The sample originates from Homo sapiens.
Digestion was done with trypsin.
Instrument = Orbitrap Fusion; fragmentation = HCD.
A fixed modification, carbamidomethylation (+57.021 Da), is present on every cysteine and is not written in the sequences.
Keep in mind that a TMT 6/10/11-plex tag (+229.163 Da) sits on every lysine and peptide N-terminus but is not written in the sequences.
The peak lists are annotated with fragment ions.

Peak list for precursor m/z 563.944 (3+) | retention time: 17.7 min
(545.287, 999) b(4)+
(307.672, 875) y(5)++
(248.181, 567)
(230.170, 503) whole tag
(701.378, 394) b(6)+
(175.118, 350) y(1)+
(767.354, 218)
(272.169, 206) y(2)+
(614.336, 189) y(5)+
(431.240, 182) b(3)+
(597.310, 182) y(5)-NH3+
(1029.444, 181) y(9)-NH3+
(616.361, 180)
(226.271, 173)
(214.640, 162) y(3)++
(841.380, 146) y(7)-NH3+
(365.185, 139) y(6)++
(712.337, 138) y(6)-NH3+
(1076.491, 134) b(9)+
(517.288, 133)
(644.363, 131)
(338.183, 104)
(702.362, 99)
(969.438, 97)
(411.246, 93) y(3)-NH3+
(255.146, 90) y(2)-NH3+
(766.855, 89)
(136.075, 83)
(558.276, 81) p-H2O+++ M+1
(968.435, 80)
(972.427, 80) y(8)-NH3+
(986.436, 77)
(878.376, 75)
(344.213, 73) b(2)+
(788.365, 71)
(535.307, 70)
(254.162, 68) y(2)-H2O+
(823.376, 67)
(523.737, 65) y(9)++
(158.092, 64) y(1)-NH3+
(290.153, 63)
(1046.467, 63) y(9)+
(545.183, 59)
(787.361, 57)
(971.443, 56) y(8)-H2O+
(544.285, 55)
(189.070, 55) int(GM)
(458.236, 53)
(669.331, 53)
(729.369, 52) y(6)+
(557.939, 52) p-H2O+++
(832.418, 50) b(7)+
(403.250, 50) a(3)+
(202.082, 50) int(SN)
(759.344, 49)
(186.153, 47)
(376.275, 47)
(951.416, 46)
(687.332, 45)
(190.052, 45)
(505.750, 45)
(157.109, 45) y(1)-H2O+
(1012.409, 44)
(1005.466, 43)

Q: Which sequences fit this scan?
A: GGSNVGMEDGERPR
Match confidence: firm

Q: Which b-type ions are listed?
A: b2, b3, b4, b6, b7 and b9.

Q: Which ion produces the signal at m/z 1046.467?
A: You are looking at y(9)+ at m/z 1046.467, which corresponds to the last 9 residues (GMEDGERPR), charge 1+.

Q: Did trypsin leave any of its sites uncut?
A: There are none.

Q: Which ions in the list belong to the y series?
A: y1, y2, y3, y5, y6 and y9.